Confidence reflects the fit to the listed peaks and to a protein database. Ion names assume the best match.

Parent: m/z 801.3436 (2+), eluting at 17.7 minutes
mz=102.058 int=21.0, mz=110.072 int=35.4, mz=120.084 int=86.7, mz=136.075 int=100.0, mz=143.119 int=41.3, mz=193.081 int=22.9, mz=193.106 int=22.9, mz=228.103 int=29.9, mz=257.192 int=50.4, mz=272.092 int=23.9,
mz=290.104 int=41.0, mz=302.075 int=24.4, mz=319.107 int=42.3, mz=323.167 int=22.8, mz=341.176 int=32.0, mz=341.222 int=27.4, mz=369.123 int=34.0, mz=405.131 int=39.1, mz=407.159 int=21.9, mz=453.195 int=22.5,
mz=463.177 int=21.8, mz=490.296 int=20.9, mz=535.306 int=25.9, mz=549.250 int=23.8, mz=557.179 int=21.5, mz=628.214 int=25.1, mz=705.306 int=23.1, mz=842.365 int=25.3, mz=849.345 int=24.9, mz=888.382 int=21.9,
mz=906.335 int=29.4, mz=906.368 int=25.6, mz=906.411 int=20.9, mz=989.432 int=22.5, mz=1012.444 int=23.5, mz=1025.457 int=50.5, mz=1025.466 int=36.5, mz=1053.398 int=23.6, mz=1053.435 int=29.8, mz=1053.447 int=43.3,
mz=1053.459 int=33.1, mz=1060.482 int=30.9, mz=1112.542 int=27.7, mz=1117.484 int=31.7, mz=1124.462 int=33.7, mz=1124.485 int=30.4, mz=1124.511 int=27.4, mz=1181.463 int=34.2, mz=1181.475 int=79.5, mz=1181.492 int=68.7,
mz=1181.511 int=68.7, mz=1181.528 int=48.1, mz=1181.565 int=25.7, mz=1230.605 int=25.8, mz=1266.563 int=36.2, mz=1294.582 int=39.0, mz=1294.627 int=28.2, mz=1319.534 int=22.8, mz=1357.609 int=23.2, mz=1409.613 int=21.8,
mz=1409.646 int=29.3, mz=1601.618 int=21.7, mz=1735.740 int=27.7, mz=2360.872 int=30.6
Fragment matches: 193.08 y2 +SS; 549.25 y6; 849.35 b8; 906.37 b9 +G; 1053.44 b10 +F; 1124.46 b11 +A; 1181.49 b12 +G; 1294.58 b13 +I; 1409.61 b14 +D; 705.31 b14^2+; 290.10 y3-H2O; 842.37 b9-CH4SO; 989.43 b10-CH4SO; 110.07 H immonium; 120.08 F immonium
Putative IDs:
1. FAM(ox)MHGGTGFAGIDSS (0.45)
2. FAMM(ox)HGGTGFAGIDSS (0.45)
The site of the modification is ambiguous.
Source protein: Poly(rC)-binding protein 1 (PCBP1, Q15365)
Position in protein: 248-263
Organism: Homo sapiens
Precursor neutral mass: 1600.673 Da

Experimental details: The sample comes from Homo sapiens. The samples were not digested with a protease. Instrument | TripleTOF 5600.